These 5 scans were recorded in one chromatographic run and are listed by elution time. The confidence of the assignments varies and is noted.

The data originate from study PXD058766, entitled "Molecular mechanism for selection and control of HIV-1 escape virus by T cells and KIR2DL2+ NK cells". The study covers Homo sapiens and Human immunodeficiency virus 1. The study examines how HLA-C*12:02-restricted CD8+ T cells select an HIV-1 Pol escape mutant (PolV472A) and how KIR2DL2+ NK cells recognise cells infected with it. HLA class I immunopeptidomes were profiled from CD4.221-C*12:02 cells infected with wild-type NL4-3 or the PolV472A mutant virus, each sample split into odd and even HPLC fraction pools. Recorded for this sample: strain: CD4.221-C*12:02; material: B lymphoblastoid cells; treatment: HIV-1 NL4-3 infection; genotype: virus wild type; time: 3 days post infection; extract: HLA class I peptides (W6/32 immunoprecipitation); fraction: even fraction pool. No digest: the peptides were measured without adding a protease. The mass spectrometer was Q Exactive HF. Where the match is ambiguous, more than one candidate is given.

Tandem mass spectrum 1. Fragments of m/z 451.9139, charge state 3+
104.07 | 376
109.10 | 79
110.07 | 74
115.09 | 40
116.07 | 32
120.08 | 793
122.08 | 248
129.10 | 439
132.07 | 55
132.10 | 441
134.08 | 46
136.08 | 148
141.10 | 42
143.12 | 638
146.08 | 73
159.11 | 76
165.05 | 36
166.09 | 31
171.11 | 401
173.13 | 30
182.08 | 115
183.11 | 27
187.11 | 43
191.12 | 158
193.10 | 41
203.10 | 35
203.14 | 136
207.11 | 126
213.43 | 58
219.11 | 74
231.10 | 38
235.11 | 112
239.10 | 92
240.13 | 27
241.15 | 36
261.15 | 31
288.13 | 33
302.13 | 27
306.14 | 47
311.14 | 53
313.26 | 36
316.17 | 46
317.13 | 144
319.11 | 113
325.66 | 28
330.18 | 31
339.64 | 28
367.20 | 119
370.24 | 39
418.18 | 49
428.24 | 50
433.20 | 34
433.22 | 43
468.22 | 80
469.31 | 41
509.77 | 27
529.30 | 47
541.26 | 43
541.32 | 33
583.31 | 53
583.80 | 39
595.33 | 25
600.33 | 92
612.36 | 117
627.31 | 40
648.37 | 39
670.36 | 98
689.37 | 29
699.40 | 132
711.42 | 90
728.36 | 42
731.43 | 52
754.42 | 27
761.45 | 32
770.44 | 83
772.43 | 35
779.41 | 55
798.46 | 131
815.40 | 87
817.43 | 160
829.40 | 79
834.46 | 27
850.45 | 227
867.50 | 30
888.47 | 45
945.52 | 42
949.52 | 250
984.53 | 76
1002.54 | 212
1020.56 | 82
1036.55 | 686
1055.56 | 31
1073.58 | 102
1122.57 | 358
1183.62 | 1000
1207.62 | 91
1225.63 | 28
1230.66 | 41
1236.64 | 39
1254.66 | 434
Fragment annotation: 120.08 -> immonium F | 136.08 -> immonium Y | 143.12 -> a_2 | 159.11 -> internal SV-CO | 171.11 -> b_2 | 182.08 -> y_1 | 187.11 -> internal SV | 191.12 -> internal AF-CO | 207.11 -> internal FS-CO | 219.11 -> internal AF | 235.11 -> internal FS | 239.10 -> y_2 | 288.13 -> internal AFS-H2O | 306.14 -> internal AFS | 367.20 -> y_3 | 509.77 -> y_10-H2O++ | 583.31 -> y_11-H2O++ | 583.80 -> y_11-NH3++ | 779.41 -> y_7 | 850.45 -> y_8 | 949.52 -> y_9 | 1036.55 -> y_10 | 1183.62 -> y_11 | 1236.64 -> y_12-H2O | 1254.66 -> y_12
Call: VAFSVARAGQKGY
Confidence: very high, 99%
PTMs: none
Monoisotopic mass: 1352.7201 Da
From protein: Large ribosomal subunit protein uL3 (RPL3, P39023)
Protein positions: 262-274
Order taken from the database: R7-Q10

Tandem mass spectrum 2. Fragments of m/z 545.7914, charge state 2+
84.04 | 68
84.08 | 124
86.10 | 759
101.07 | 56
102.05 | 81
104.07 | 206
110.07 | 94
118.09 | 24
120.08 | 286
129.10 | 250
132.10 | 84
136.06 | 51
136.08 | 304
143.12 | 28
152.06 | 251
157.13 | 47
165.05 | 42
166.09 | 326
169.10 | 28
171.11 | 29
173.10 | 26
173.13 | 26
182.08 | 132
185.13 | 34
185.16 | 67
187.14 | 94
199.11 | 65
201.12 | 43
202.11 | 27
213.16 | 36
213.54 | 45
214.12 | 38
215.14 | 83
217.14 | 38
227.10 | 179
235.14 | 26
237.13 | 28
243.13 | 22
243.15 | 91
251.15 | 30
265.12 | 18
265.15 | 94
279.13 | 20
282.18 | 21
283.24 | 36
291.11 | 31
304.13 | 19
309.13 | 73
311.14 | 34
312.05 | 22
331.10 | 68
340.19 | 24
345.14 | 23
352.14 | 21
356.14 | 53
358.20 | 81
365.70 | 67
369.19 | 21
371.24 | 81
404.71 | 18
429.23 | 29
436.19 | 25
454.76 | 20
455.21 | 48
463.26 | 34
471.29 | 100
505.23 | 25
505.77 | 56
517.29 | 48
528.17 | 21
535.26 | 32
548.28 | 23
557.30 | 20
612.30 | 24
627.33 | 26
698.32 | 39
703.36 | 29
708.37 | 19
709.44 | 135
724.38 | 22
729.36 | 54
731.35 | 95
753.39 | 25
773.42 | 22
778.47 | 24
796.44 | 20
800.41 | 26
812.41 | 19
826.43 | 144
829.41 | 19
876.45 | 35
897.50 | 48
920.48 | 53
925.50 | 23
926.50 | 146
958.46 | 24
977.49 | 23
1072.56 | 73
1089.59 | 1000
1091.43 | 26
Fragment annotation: 84.04 -> immonium E-H2O | 84.08 -> immonium K-NH3 | 86.10 -> immonium L/I | 101.07 -> immonium Q | 102.05 -> immonium E | 120.08 -> immonium F | 166.09 -> y_1 | 187.14 -> a_2 | 215.14 -> b_2 | 265.15 -> y_2 | 356.14 -> internal PEE | 404.71 -> b_7-H2O++ | 455.21 -> internal PEEV | 471.29 -> b_4 | 505.23 -> y_4-H2O | 826.43 -> b_7 | 876.45 -> y_7 | 897.50 -> a_8 | 925.50 -> b_8 | 977.49 -> y_8
Call: LTKQPEEVF
Confidence: moderate, 70%

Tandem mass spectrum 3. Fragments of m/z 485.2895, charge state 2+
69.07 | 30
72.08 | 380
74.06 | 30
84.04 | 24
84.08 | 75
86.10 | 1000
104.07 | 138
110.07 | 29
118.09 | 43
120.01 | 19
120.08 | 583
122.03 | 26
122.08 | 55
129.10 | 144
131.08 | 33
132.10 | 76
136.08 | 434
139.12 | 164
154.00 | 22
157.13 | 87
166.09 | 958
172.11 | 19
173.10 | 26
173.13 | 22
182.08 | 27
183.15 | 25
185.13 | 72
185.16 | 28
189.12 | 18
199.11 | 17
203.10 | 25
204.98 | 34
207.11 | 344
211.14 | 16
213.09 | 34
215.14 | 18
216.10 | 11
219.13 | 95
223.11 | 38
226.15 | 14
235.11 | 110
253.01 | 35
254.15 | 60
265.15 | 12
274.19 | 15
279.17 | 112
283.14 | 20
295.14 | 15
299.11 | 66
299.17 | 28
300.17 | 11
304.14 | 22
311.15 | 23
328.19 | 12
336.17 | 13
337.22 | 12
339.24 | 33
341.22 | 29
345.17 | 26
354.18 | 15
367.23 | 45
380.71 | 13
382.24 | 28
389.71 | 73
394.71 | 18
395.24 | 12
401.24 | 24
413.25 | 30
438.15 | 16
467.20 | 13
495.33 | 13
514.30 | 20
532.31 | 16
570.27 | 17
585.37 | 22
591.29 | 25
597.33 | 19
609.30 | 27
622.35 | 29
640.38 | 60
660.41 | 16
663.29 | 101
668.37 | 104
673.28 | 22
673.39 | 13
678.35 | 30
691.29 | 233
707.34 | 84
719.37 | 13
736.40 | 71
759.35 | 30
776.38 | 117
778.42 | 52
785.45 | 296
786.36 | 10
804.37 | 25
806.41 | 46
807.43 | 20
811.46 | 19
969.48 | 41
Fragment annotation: no ion series assigned
Call: unidentified

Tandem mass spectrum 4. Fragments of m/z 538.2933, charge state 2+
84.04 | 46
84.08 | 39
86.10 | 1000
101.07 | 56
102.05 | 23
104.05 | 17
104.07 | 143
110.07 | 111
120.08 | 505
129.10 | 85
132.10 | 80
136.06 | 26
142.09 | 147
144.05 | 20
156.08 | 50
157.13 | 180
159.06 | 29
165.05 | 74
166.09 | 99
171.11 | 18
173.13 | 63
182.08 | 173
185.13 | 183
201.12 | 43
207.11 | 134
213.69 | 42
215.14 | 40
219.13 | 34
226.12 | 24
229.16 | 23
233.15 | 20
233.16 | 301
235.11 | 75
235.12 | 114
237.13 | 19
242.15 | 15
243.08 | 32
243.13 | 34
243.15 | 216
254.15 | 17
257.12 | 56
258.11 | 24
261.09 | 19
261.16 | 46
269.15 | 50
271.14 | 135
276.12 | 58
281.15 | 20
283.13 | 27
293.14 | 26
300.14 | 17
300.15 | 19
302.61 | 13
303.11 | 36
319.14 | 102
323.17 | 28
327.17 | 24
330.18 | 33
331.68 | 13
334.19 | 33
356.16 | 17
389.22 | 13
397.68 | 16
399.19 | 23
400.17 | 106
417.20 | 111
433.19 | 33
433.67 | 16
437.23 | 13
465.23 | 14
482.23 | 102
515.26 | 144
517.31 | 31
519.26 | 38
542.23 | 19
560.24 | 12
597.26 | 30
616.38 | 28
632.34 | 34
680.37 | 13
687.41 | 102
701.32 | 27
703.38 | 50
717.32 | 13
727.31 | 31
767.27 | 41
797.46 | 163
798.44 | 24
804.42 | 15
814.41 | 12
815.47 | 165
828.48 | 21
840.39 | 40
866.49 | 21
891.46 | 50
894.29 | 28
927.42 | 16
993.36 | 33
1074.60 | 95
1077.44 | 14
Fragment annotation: 86.10 -> immonium L/I | 110.07 -> immonium H | 157.13 -> a_2 | 182.08 -> y_1 | 185.13 -> b_2 | 254.15 -> b_3-H2O | 319.14 -> y_2 | 437.23 -> y_8-H2O++ | 519.26 -> y_4 | 632.34 -> y_5 | 703.38 -> y_6 | 804.42 -> y_7 | 891.46 -> y_8
Call: IASTAITVHY
Confidence: very high, 99%
PTMs: none
Monoisotopic mass: 1074.5710 Da
From protein: CD166 antigen (ALCAM, Q13740)
Protein positions: 322-331
Order taken from the database: I1-A2, T7-V8

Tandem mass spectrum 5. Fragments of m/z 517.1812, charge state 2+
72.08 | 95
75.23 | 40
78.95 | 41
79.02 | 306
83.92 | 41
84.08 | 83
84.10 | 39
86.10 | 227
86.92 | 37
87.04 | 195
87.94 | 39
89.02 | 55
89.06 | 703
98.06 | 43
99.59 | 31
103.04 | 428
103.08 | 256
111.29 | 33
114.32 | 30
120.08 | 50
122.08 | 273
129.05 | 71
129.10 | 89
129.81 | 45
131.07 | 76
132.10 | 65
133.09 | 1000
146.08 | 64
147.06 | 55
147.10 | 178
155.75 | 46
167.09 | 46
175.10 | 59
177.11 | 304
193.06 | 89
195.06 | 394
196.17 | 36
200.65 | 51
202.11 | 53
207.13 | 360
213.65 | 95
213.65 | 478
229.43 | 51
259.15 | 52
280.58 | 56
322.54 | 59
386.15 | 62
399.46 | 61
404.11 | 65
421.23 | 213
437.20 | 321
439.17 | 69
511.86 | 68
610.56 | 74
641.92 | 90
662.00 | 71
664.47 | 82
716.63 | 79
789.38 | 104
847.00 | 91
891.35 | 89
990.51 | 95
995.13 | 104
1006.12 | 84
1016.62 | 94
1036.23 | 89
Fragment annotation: no ion series assigned
Call: unidentified